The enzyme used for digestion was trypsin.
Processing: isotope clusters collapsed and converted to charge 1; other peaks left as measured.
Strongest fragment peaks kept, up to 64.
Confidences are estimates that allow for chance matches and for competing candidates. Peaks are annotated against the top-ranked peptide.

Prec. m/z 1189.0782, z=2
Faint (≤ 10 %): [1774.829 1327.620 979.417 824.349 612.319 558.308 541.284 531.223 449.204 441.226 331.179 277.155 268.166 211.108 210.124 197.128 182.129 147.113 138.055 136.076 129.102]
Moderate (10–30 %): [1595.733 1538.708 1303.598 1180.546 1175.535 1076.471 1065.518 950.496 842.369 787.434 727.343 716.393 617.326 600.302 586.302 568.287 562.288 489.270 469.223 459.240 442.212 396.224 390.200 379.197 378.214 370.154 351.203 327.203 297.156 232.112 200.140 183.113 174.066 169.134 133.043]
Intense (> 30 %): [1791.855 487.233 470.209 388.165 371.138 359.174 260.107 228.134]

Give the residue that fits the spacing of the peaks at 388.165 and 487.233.
Spacing 99.068 -> valine (V), residue mass 99.068.

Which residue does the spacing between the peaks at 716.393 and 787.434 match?
It works out to 71.041, which fits alanine (A) (residue mass 71.037).

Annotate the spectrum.
147.11 → y(1) +K
390.20 → y(3) +NE
489.27 → y(4) +V
617.33 → y(5) +Q
716.39 → y(6) +V
787.43 → y(7) +A
950.50 → y(8) +Y
1065.52 → y(9) +D
1180.55 → y(10) +D
1327.62 → y(11) +F
1538.71 → y(13) +PN
1595.73 → y(14) +G
1791.86 → y(16) +PV
228.13 → b(2) +QV
388.17 → b(3) +C(cam)
487.23 → b(4) +V
586.30 → b(5) +V
129.10 → y(1)-H2O
600.30 → y(5)-NH3
1774.83 → y(16)-NH3
210.12 → b(2)-H2O
211.11 → b(2)-NH3
370.15 → b(3)-H2O
371.14 → b(3)-NH3
469.22 → b(4)-H2O
470.21 → b(4)-NH3
568.29 → b(5)-H2O
200.14 → a(2)
459.24 → a(4)
558.31 → a(5)
169.13 → internal VP-CO
197.13 → internal VP
232.11 → internal VC(cam)-CO
260.11 → internal VC(cam)
327.20 → internal VQV
351.20 → internal PVGP
359.17 → internal VC(cam)V
449.20 → internal DYAV
612.32 → internal PVGPNF
133.04 → imm C(cam)
136.08 → imm Y

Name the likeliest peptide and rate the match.
QVC(cam)VVPVGPNFDDYAVQVNEK, probability 0.99

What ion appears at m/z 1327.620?
The ion y(11) accounts for m/z 1327.620: the last 11 residues (FDDYAVQVNEK), charge 1+.